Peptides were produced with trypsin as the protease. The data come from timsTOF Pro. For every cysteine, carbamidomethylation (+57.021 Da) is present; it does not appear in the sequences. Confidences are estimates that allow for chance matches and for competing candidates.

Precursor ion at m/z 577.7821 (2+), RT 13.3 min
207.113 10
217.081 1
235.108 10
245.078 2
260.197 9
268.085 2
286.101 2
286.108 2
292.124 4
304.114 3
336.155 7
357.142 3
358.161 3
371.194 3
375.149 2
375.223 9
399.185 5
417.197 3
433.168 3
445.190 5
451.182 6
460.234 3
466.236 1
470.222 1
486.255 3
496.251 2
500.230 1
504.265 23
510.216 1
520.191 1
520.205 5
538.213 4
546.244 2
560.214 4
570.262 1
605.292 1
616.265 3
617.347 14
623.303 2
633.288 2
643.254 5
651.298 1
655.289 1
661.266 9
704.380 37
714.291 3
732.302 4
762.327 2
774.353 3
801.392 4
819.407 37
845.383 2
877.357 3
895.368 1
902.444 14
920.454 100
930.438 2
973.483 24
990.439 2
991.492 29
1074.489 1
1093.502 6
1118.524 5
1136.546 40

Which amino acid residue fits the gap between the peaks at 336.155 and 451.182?
With a residue mass of 115.027, aspartate (D) matches the gap of 115.027.

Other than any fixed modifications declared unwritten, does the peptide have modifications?
No.

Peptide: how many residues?
It contains 10 residues.

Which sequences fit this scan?
1. YATDSIEDLK (99%)

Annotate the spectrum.
  207.113 a2
  217.081 internal TD
  235.108 b2
  245.078 internal ED
  260.197 y2
  286.101 internal TDS-18
  304.114 internal TDS
  336.155 b3
  358.161 internal IED
  375.149 internal ATDS
  375.223 y3
  417.197 internal TDSI
  433.168 b4-18
  445.190 internal DSIE
  451.182 b4
  486.255 y4-18
  496.251 y9^2+
  504.265 y4
  510.216 a5
  520.205 b5-18
  538.213 b5
  617.347 y5
  623.303 a6
  633.288 b6-18
  651.298 b6
  704.380 y6
  762.327 b7-18
  801.392 y7-18
  819.407 y7
  877.357 b8-18
  895.368 b8
  902.444 y8-18
  920.454 y8
  973.483 y9-18
  990.439 b9-18
  991.492 y9